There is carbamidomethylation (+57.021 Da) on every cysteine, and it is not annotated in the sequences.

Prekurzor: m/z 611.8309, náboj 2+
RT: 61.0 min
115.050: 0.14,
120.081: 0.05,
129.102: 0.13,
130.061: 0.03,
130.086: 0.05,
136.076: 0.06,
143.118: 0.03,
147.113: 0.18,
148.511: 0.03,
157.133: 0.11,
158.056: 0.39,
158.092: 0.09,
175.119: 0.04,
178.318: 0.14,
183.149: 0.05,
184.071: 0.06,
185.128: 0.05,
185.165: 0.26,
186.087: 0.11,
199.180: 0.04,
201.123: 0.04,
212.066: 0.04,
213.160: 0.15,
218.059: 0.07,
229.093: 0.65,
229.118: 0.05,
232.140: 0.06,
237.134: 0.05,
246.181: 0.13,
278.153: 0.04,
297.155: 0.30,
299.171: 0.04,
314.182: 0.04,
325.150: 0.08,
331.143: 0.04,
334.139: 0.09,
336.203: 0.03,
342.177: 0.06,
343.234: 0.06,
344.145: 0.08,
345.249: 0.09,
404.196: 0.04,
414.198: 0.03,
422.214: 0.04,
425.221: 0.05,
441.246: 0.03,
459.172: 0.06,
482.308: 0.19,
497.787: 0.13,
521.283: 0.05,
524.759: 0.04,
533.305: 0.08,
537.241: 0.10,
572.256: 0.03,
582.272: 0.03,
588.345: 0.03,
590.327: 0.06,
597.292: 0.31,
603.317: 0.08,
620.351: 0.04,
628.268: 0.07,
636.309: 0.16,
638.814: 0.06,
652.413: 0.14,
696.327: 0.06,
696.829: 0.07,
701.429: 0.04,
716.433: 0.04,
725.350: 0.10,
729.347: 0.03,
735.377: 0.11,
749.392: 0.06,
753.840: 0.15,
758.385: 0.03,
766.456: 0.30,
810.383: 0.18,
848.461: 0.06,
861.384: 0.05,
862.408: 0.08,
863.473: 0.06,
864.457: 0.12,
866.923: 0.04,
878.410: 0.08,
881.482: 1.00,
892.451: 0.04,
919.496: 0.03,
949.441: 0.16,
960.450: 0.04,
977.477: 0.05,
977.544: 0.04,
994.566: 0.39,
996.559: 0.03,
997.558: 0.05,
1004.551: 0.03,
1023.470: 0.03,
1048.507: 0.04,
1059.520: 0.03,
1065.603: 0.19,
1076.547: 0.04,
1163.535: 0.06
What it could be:
* (carb)-NALDNGLHVVK	0.75
* something else	0.25
Annotated peaks: 129.102 y1-H2O; 130.061 a1; 130.086 y1-NH3; 147.113 y1; 157.133 AL-CO internal; 158.056 b1; 185.128 AL internal; 201.123 LD-CO internal; 212.066 b2-NH3; 229.093 b2; 229.118 LD internal; 237.134 HV internal; 246.181 y2; 314.182 a3; 325.150 b3-NH3; 336.203 HVV internal; 342.177 b3; 345.249 y3; 414.198 ALDN internal; 422.214 NGLH internal; 441.246 y8++; 482.308 y4; 497.787 y9++; 533.305 y10++; 603.317 parent-NH3++; 628.268 b6; 652.413 y6; 766.456 y7; 861.384 b8-NH3; 863.473 y8-H2O; 864.457 y8-NH3; 878.410 b8; 881.482 y8; 960.450 b9-NH3; 977.477 b9; 977.544 y9-NH3; 994.566 y9; 1059.520 b10-NH3; 1065.603 y10; 1076.547 b10

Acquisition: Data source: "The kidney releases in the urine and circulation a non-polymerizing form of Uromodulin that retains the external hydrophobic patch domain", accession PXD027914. Sample details: organism: Homo sapiens; method: Orbitrap Fusion Lumos, trypsin digest, EThcD. Proteolytic enzyme: trypsin. Fragmentation type: HCD.